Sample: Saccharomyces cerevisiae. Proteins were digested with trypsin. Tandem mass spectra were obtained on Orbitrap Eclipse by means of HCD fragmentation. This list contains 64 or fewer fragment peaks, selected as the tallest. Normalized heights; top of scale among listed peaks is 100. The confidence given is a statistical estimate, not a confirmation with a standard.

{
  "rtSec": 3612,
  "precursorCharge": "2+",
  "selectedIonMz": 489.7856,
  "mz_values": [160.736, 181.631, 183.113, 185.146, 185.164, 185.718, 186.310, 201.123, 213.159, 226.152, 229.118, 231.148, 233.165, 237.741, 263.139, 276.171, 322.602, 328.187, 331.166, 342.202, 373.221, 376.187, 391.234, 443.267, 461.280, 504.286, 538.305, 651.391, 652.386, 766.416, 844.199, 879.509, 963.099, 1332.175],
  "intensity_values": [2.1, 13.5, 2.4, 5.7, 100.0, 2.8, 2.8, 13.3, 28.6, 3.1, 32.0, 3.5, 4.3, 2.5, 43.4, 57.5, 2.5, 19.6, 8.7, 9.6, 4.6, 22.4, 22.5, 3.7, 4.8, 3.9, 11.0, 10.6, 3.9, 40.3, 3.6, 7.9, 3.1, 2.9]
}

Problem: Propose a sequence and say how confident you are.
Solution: VLDLFKPF
Reliability: 99%

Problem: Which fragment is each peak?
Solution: y2 = 263.139, y3 = 391.234, y4 = 538.305, y5 = 651.391, y6 = 766.416, y7 = 879.509, b2 = 213.159, b3 = 328.187, y3-H2O = 373.221, a2 = 185.164, int LD-CO = 201.123, int LD = 229.118, int FK = 276.171, int LDL = 342.202, int DLF = 376.187, int DLFK = 504.286

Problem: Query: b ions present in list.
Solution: b2 and b3.

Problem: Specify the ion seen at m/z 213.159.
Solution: m/z 213.159 is due to b2, that is, the first 2 residues (VL), charge 1+.

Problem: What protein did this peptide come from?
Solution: Protein transport protein SEC61 (SEC61, P32915), residues 6 to 13.

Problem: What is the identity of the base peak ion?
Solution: m/z 185.164, ion a2, the first 2 residues (VL), charge 1+, minus CO.